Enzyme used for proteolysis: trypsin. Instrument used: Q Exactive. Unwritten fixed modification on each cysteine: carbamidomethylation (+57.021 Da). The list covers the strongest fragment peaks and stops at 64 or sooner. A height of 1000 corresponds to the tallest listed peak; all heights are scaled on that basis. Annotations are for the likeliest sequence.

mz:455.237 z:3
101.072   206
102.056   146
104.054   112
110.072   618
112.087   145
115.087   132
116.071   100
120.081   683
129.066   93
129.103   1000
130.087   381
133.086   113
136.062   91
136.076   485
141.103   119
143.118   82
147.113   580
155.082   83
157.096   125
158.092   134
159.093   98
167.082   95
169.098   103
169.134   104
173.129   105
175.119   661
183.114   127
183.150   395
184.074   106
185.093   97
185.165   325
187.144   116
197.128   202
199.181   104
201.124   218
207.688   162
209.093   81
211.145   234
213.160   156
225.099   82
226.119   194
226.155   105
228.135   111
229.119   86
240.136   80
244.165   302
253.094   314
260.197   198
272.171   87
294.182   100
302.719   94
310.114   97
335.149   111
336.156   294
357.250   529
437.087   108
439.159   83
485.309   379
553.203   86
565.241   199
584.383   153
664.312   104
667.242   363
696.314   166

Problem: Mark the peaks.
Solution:
y(1) 147.11
y(2) 260.20
y(3) 357.25
y(5) 485.31
y(6) 584.38
b(2) 253.09
b(3) 310.11
b(4) 439.16
b(6) 553.20
b(7) 667.24
y(1)-H2O 129.10
y(1)-NH3 130.09
a(2) 225.10
int GAP 226.12
int VGA 228.14
immonium E 102.06
immonium H 110.07

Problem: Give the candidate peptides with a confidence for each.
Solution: DHGEGGNIVGAPLK [very strong]

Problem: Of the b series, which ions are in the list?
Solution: b2, b3, b4, b6 and b7.

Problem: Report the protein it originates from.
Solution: Orotate phosphoribosyltransferase (ura-5, Q7RVF7), residues 114 to 127.

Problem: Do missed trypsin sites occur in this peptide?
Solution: No site was missed.

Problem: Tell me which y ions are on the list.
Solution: y1, y2, y3, y5 and y6.